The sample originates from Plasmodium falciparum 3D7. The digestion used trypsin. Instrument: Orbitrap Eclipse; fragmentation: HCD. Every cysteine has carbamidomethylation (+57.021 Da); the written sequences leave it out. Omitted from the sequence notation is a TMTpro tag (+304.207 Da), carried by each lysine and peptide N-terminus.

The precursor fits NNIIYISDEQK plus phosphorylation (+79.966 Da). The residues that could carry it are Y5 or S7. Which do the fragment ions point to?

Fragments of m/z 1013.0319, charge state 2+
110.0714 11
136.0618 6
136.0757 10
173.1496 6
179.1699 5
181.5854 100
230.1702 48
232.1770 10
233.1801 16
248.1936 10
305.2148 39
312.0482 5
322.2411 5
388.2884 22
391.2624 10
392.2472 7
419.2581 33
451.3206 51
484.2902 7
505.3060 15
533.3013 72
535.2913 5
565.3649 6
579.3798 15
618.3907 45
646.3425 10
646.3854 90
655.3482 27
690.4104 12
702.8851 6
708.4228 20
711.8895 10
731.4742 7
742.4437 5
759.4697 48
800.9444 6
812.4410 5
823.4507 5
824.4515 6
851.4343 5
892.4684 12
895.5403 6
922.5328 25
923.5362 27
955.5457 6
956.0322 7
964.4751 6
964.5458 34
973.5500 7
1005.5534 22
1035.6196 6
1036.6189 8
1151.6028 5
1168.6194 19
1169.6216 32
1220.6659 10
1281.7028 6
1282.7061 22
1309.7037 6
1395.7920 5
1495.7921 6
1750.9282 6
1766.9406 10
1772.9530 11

A fit to b5 at 922.5328 and b6 at 1035.6196 is obtained with S7 and not with Y5. The modified site is S7, giving NNIIYIS(ph)DEQK.

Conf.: 99%
Identified fragments:
m/z 646.39: b3
m/z 533.30: b2
m/z 451.32: y1
m/z 759.47: b4
m/z 618.39: a3
m/z 305.21: whole tag
m/z 419.26: b1
m/z 923.54: b5 isotope
m/z 922.53: b5
m/z 1005.55: y6-H3PO4
m/z 708.42: y3
m/z 1168.62: y7-H3PO4
m/z 505.31: a2
m/z 579.38: y2
m/z 892.47: y5-H3PO4
m/z 690.41: y3-H2O
m/z 391.26: a1
m/z 136.08: immonium Y
m/z 731.47: a4
m/z 1281.70: y8-H3PO4
m/z 1035.62: b6
m/z 742.44: b4-NH3
m/z 823.45: y4